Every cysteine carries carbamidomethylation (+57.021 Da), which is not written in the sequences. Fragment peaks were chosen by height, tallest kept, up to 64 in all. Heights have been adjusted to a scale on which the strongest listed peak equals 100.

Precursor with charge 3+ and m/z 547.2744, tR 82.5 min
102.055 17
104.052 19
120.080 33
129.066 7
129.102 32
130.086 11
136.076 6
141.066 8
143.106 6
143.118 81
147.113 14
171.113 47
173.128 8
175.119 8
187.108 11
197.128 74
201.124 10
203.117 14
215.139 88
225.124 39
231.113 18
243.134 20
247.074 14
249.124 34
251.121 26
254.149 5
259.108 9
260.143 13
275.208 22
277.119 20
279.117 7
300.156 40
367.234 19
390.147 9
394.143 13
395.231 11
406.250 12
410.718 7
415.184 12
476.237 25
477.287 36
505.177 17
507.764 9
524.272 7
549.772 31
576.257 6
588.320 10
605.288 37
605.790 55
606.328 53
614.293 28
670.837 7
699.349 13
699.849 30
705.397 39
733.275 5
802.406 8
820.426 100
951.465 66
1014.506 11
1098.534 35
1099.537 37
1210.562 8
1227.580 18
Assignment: ELGLEFMDVEAMKK
P(correct): 99%
PTMs: none; Molecular formula: C72H118N16O23S2; Theoretical neutral mass: 1638.7997 Da; Backbone bonds with an ion: 12 of 13; From protein: Ribosomal protein (RPL10A, A0A125YJN7); Precursor neutral mass: 1638.801 Da; Order taken from the database: E1-L2
Explained peaks:
y7 820.426
a2 215.139
int(LG-CO) 143.118
y8 951.465
y10-H2O++ 13C 605.790
y5 606.328
int(LG) 171.113
b3 300.156
y6 705.397
b2-H2O 225.124
y9 13C 1099.537
y10-H2O++ 605.288
y4 477.287
y9 1098.534
int(EF-CO) 249.124
F immonium 120.080
y1-H2O 129.102
y9++ 549.772
y10++ 614.293
int(FM-CO) 251.121
y8++ 476.237
y2 275.208
b2 243.134
int(EF) 277.119
M immonium 104.052
y10 1227.580
a1 102.055
int(MD) 247.074
y1 147.113
y12++ 699.349
int(FMD) 394.143
int(MK) 260.143
int(DVEA) 415.184
y3 406.250
b4-H2O 395.231
y1-NH3 130.086
y5-H2O 588.320
int(EF-H2O) 259.108
y10-NH3 1210.562
y7-H2O 802.406
int(FM) 279.117
y7++ 410.718
b5-H2O 524.272
y11++ 670.837

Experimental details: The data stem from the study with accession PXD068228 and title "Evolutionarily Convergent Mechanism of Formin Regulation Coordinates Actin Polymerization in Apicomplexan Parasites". The sample originates from Toxoplasma gondii ME49. Conditions of this sample: strain: ME49; extract: in-gel tryptic digest. Enzyme used for proteolysis: trypsin. Acquisition was done on Orbitrap Eclipse.